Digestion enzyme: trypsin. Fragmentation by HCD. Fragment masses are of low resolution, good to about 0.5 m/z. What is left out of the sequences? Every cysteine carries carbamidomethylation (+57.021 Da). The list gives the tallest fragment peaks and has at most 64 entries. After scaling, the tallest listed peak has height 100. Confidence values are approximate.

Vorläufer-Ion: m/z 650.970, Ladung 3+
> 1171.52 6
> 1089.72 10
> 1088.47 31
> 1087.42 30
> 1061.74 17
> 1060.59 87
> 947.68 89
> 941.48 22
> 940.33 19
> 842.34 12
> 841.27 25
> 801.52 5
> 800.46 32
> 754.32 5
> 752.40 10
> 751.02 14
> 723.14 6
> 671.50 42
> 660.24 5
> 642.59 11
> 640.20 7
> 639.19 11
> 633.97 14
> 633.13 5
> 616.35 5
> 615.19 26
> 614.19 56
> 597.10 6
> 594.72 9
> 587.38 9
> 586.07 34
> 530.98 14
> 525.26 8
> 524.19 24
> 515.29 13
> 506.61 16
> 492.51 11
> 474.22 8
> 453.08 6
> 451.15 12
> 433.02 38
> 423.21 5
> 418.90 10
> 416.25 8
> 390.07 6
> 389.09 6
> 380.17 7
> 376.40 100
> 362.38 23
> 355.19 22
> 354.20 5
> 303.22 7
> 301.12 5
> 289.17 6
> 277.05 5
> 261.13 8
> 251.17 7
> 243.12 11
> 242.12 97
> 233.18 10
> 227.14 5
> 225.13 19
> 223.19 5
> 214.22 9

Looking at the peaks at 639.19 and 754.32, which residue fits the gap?
Observed difference: 115.13. Matching residue: aspartate (D). Residue mass: 115.03.

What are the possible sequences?
HGNAAYHLFVSDDAFMR
P(correct): 0.99

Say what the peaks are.
227.14 [y3++], 376.40 [b7++], 380.17 [b4], 433.02 [b8++], 451.15 [b5], 453.08 [y3], 506.61 [b9++], 524.19 [y4], 525.26 [y4 isotope], 597.10 [b6-NH3], 614.19 [b6], 615.19 [b6 isotope], 639.19 [y5], 660.24 [y11-H2O++], 751.02 [y12++], 754.32 [y6], 841.27 [y7], 842.34 [y7 isotope], 940.33 [y8], 1087.42 [y9]